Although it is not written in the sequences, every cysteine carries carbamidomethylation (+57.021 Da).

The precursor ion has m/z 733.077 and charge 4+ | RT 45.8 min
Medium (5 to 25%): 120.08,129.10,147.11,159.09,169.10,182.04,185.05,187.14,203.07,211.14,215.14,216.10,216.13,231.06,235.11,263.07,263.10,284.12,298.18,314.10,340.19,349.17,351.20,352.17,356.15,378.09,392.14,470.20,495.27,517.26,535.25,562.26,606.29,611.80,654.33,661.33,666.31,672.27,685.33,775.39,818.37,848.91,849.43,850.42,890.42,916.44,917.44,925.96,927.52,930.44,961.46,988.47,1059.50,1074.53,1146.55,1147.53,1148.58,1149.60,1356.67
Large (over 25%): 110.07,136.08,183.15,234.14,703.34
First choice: DDM(+15.99)NTSDM(+15.99)HPFIHPLSAAVDPAWDSK, 99%
PTMs: oxidation on M3 and oxidation on M8
Monoisotopic mass: 2928.2695 Da
Explained intensity: 59%
Bonds covered: 15 of 25
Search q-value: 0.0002
Observed mass: 2928.279 Da
Order taken from the database: N4-H9, P10-H13, P14-L15
Fragment assignments:
- y6, 703.34
- int. PL-CO, 183.15
- immonium H, 110.07
- y2, 234.14
- int. PL, 211.14
- int. DPAW, 470.20
- y7, 818.37
- y4, 535.25
- y11, 1146.55
- int. PLS, 298.18
- y8, 917.44
- immonium F, 120.08
- y6++, 352.17
- immonium W, 159.09
- y1, 147.11
- y1-H2O, 129.10
- b2, 231.06
- a2, 203.07
- b3, 378.09
- int. DM(+15.99), 263.07
- y3, 349.17
- y17++, 925.96
- int. NT, 216.10
- int. PA, 169.10
- y9, 988.47
- y5, 606.29
- y10, 1059.50
- int. HPFI, 495.27
- b3-CH4SO, 314.10
- int. DPA, 284.12
- y13, 1356.67
- y6-H2O, 685.33
- y2-H2O, 216.13

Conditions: The digestion used trypsin. The peptide ions were fragmented by HCD; the mass spectrometer was Q Exactive.